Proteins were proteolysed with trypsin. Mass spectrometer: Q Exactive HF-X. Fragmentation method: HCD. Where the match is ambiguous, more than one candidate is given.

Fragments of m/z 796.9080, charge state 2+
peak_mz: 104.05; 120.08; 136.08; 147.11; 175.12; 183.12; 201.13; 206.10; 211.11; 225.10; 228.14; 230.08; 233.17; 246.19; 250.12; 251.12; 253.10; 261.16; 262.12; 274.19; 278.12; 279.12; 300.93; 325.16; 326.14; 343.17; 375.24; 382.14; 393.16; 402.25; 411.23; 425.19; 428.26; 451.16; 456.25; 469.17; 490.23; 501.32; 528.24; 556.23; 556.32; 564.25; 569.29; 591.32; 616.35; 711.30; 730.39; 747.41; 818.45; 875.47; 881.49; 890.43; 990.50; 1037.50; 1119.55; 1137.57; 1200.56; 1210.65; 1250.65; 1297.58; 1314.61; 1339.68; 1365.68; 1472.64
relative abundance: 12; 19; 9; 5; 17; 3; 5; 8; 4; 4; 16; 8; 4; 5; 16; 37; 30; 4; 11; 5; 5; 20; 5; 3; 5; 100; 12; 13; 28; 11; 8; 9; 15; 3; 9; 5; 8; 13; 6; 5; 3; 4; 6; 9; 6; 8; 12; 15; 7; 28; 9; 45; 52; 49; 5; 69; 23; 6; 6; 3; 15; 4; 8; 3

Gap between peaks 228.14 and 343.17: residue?
The separation is 115.03, consistent with aspartate (D) at residue mass 115.03.

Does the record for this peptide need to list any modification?
Yes, record deamidation on N6.

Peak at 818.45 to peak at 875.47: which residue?
The spacing comes out at 57.02. That corresponds to glycine (G), residue mass 57.02.

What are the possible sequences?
{"INDIFN[Deamidated]GAGVTDSIR": "near certain, 99%"}

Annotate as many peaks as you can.
120.08: immonium F | 175.12: y1 | 183.12: internal VT-H2O | 201.13: internal VT | 211.11: b2-NH3 | 228.14: b2 | 230.08: internal ND | 233.17: internal IF-CO | 261.16: internal IF | 325.16: b3-H2O | 326.14: b3-NH3 | 343.17: b3 | 375.24: y3 | 428.26: a4 | 456.25: b4 | 490.23: internal NDIF | 569.29: y11^2 | 591.32: y5 | 747.41: y7 | 818.45: y8 | 875.47: y9 | 990.50: y10 | 1119.55: y11-H2O | 1137.57: y11 | 1200.56: b12-H2O | 1250.65: y12 | 1365.68: y13